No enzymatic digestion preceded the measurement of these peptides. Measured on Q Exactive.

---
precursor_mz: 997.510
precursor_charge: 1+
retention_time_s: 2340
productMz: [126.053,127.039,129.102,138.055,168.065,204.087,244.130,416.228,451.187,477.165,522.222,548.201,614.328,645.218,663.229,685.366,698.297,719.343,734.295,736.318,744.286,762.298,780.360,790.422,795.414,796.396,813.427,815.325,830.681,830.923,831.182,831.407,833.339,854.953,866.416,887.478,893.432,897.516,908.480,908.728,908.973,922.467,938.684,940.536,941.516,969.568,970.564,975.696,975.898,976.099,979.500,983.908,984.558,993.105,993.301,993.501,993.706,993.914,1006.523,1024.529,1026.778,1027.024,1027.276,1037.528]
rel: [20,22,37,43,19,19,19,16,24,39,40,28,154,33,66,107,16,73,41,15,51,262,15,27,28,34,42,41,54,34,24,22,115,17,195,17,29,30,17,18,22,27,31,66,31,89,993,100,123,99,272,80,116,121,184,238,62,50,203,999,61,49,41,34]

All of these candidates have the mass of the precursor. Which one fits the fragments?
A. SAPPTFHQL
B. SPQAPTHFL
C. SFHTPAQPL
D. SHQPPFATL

Choose B, SPQAPTHFL.

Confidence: 99%
Assigned peaks:
ion	m/z
y3	416.228
y5	614.328
y6	685.366
y7	813.427
b7	719.343
b8	866.416
y7-H2O	795.414
y7-NH3	796.396
prec-H2O	979.500